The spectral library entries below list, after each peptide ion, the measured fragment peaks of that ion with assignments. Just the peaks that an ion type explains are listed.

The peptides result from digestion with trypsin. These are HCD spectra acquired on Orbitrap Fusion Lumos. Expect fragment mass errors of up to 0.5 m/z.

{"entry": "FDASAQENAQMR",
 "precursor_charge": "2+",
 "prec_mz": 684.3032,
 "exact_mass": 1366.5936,
 "peaks": [[157.16, 11, "y1-H2O"], [175.10, 20, "y1"], [235.13, 24, "a2"], [263.10, 62, "b2"], [306.15, 12, "a3 or y2"], [334.14, 25, "b3"], [403.21, 17, "b4-H2O"], [434.30, 13, "y3"], [438.87, 12, "y7(2+)"], [505.32, 21, "y4"], [553.31, 11, "y10(2+)"], [619.35, 56, "y5"], [748.40, 80, "y6"], [876.43, 100, "y7"], [877.44, 40, "y7 iso1"], [947.49, 72, "y8"], [948.52, 29, "y8 iso1"], [1034.50, 64, "y9"], [1035.51, 39, "y9 iso1"], [1105.58, 48, "y10"], [1106.60, 23, "y10 iso1"], [1220.62, 17, "y11"]]}
ID confidence: firm

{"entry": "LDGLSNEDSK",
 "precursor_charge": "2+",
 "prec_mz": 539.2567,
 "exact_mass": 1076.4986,
 "peaks": [[201.13, 24, "a2"], [229.13, 31, "b2"], [234.13, 16, "y2"], [286.16, 29, "b3"], [349.20, 10, "y3"], [371.23, 12, "a4"], [399.21, 5, "b4"], [460.25, 5, "y4-H2O"], [478.28, 6, "y4"], [486.32, 3, "b5"], [530.17, 13, "p-H2O(2+)"], [574.24, 3, "y5-H2O"], [575.23, 3, "y5-NH3"], [592.34, 14, "y5"], [593.31, 4, "y5 iso1"], [661.39, 12, "y6-H2O"], [679.37, 100, "y6"], [680.29, 33, "y6 iso1"], [792.44, 13, "y7"], [793.40, 6, "y7 iso1"], [831.45, 7, "y8-H2O"], [849.42, 97, "y8"], [850.40, 43, "y8 iso1"], [946.54, 8, "y9-H2O"], [947.52, 9, "y9-NH3"], [948.44, 2, "y9-NH3 iso1"], [964.45, 79, "y9"], [965.47, 45, "y9 iso1"]]}
ID confidence: firm

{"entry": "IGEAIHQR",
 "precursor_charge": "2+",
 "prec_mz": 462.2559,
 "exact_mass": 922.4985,
 "peaks": [[171.10, 15, "b2"], [175.11, 9, "y1"], [286.15, 3, "y2-NH3"], [300.15, 10, "b3"], [303.21, 14, "y2"], [312.87, 10, "y5(2+)"], [368.36, 17, "y6-H2O(2+)"], [371.26, 12, "b4"], [372.15, 2, "b4 iso1"], [377.32, 10, "y6(2+)"], [405.87, 55, "y7(2+)"], [423.24, 5, "y3-NH3"], [424.20, 1, "y3-NH3 iso1"], [440.30, 46, "y3"], [441.26, 10, "y3 iso1"], [553.33, 28, "y4"], [554.29, 8, "y4 iso1"], [593.36, 2, "a6"], [607.36, 2, "y5-NH3"], [621.34, 3, "b6"], [622.42, 2, "b6 iso1"], [624.45, 33, "y5"], [625.38, 15, "y5 iso1"], [735.46, 2, "y6-H2O"], [736.46, 3, "y6-NH3"], [753.46, 27, "y6"], [754.45, 11, "y6 iso1"], [792.45, 4, "y7-H2O"], [793.46, 8, "y7-NH3"], [794.43, 3, "y7-NH3 iso1"], [810.42, 100, "y7"], [811.44, 44, "y7 iso1"]]}
ID confidence: firm